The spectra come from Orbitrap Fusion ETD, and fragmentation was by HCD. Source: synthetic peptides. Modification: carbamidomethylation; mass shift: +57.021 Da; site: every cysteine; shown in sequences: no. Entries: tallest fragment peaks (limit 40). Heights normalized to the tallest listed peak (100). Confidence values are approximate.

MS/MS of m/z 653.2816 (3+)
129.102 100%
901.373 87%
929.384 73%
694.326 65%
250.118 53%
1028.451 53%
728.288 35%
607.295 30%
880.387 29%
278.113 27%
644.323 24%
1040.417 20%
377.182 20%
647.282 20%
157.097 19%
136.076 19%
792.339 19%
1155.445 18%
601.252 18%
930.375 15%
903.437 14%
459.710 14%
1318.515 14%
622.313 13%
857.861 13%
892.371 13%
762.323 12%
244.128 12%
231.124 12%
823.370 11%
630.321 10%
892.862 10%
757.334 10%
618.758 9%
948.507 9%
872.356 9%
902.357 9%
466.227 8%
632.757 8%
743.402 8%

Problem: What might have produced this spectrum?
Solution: GVSMKHYDCGESGNNFR
Est. probability: 99%

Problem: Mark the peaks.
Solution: 607.30 y5, 694.33 y6, 823.37 y7, 880.39 y8, 1040.42 y9, 1155.45 y10, 1318.52 y11, 728.29 y12(2+), 792.34 y13(2+), 857.86 y14(2+), 901.37 y15(2+), 601.25 y15(3+), 157.10 b2, 244.13 b3, 459.71 b8(2+), 632.76 b11(2+), 892.37 b16(2+), 892.86 y15-NH3(2+), 622.31 b6-H2O, 129.10 a2, 647.28 parent-H2O(3+), 136.08 imm. Y